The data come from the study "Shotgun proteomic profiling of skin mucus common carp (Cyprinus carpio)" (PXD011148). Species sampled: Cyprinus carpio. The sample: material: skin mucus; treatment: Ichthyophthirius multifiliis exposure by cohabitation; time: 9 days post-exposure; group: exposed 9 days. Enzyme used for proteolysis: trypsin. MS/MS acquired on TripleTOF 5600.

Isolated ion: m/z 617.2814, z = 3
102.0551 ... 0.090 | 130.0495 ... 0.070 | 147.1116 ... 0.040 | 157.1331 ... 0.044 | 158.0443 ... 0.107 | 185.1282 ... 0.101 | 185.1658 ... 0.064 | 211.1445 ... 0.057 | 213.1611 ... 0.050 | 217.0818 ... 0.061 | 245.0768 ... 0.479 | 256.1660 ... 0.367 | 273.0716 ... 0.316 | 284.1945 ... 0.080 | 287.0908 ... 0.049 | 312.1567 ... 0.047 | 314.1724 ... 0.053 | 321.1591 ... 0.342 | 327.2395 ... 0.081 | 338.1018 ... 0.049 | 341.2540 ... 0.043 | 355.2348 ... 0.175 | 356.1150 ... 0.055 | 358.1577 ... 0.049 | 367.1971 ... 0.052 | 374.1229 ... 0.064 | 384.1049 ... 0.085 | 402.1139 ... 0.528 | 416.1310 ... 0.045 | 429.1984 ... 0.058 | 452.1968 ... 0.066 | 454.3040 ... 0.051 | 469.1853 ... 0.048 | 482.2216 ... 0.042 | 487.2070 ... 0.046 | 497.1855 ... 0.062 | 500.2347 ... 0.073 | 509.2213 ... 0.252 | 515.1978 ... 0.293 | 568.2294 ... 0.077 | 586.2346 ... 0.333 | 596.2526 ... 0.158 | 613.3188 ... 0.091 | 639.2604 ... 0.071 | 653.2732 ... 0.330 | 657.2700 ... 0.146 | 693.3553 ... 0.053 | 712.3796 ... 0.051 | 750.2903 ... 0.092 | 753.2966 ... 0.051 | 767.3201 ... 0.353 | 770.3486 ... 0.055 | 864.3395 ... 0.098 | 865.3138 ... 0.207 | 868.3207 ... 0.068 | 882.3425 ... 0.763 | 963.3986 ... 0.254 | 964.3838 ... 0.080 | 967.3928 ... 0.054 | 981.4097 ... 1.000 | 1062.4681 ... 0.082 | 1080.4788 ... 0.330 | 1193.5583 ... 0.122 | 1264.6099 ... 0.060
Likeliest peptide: [Acetyl]-DEEIAALVVDNGSGMC[Carbamidomethyl]K
Reliability: 85%
PTMs: acetylation on the N-terminus and carbamidomethylation on C16
Molecular formula: C75H124N20O30S2
Precursor mass error: -0.5 ppm
Share of listed intensity explained: 11%
Cleavages seen: 8 of 16
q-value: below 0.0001
Protein match: Actin, cytoplasmic 1 (actb1, A0A8C2DQ58)
Protein positions: 2-18
Organism: Cyprinus carpio
Labelled peaks:
  102.0551 Imm-E
  130.0495 a1
  147.1116 y1
  158.0443 b1
  287.0908 b2
  416.1310 b3
  639.2604 y6
  653.2732 b6-H2O
  753.2966 y7
  868.3207 y8
  967.3928 y9
  1193.5583 b11-H2O